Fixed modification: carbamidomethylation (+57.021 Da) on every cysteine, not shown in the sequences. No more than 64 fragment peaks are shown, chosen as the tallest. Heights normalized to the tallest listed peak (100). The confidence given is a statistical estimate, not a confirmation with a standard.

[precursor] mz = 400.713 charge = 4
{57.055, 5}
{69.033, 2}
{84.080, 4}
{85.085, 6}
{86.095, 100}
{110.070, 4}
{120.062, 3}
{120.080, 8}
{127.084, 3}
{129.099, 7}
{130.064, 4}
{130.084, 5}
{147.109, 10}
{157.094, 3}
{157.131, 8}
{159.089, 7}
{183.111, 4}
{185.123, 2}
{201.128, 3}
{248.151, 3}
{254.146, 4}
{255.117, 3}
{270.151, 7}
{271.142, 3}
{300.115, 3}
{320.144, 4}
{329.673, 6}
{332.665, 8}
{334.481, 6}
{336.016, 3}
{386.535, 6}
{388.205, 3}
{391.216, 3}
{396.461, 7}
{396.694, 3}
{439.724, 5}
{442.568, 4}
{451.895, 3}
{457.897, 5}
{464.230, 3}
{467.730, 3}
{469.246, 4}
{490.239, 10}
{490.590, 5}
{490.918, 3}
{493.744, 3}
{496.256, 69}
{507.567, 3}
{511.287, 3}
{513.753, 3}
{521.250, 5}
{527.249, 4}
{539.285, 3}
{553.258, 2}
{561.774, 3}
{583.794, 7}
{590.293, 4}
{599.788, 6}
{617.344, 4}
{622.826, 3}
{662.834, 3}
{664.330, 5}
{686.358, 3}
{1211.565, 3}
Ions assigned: L/I immonium (86.10), y12+++ (496.26), y1 (147.11), y5++ (332.67), F immonium (120.08), precursor-NH3++++ (396.46), W immonium (159.09), b10++ (583.79), b5++ (270.15), y10-NH3++ (599.79), y1-NH3 (130.08), y5 (664.33), H immonium (110.07), K-NH3 immonium (84.08), y11++ (686.36), b7-H2O++ (391.22), b5 (539.29)
ID: IDRPGLFHTEWTK [probable]
PTMs: none; Formula: C74H110N20O20; Calculated monoisotopic mass: 1598.8205 Da; Intensity explained: 58%; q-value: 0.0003; Protein: 6-phosphogluconate dehydrogenase, decarboxylating (L484_012090, W9S0V2); Observed mass: 1598.823 Da; Order taken from the database: R3-G5, L6-H8, T9-E10, W11-T12

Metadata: The sample under study is from Morus alba. Proteins were digested with trypsin. Fragmentation by CID; spectra measured on 6550 iFunnel Q-TOF LC/MS.